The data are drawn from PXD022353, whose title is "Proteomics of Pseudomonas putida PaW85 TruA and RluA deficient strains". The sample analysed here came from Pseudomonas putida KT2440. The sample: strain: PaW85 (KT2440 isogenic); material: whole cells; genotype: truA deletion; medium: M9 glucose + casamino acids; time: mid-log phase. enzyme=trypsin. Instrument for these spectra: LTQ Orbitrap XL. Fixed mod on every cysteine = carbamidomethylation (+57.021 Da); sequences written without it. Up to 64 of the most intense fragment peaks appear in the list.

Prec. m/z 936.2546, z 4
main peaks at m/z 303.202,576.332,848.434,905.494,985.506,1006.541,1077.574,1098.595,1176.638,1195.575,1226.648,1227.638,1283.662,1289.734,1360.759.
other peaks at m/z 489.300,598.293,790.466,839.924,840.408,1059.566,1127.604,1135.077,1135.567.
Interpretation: TGTANLRDGVLGAGGAGNLTLGSTNIALVATDTLSSVVGK
Confidence in the match: high
Lower-ranked matches: none
Calculated mass: 3740.9908 Da | Bond coverage: 16 of 39 | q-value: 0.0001 | Protein match: Flagellin (fliC, Q88ES5) | Observed mass: 3740.989 Da | Order not fixed by the main ion series: T1-V10, G12-A13, G15-L19, T20-N25, T33-L34, S36-V37, V38-K40
Assignments: 303.202: y3, 489.300: y5, 576.332: y6, 790.466: y8, 839.924: b19-NH3++, 848.434: b19++, 905.494: y9, 985.506: b10, 1006.541: y10, 1059.566: y11-H2O, 1077.574: y11, 1098.595: b11, 1135.077: b25++, 1176.638: y12, 1226.648: b13, 1283.662: b14, 1289.734: y13, 1360.759: y14